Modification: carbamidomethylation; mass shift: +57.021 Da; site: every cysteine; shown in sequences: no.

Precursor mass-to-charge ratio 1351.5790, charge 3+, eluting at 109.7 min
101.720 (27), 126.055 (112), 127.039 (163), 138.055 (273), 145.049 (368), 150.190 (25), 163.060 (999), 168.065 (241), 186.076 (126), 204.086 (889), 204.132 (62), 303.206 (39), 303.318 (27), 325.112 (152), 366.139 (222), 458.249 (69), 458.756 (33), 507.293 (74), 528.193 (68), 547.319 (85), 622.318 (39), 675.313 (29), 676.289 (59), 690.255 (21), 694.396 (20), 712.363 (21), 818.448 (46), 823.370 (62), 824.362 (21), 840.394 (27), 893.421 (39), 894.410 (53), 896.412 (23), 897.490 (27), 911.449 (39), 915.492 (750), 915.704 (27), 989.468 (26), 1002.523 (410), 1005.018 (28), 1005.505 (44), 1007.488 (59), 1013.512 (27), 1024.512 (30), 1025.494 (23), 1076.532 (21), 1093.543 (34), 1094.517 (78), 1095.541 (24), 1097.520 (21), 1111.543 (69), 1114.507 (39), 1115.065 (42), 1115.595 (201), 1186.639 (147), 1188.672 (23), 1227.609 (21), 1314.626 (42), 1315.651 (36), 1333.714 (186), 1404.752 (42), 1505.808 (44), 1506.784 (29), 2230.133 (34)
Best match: SFAN(HexNAc2Hex10)TTAFALSPPVDGFVGK [high]
Mods: an N-glycan of composition HexNAc2Hex10 on N4 | Elemental formula: C170H266N24O88 | Matched intensity: 64% | Bonds covered: 12 of 19 | Stretches of unproven order: S1-T5, P13-V14, G16-F17, G19-K20
Marked peaks:
* 204.132 = y2
* 303.206 = y3
* 507.293 = y5
* 622.318 = y6
* 818.448 = y8
* 915.492 = y9
* 458.249 = y9²⁺
* 1002.523 = y10
* 1115.595 = y11
* 1186.639 = y12
* 1333.714 = y13
* 1404.752 = y14
* 1505.808 = y15
* 840.394 = b8
* 1024.512 = b10
* 1111.543 = b11
* 897.490 = y9-H2O
* 675.313 = b7-H2O
* 676.289 = b7-NH3
* 823.370 = b8-NH3
* 893.421 = b9-H2O
* 894.410 = b9-NH3
* 1007.488 = b10-NH3
* 1093.543 = b11-H2O
* 1094.517 = b11-NH3
* 138.055 = ox HexNAc fragment
* 168.065 = ox HexNAc-2H2O
* 186.076 = ox HexNAc-H2O
* 204.086 = ox HexNAc
* 366.139 = ox HexHexNAc
* 528.193 = ox Hex2HexNAc
* 1013.512 = Y0²⁺
* 1115.065 = Y1²⁺

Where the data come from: Digestion of the proteins employed trypsin. Fragmented using HCD.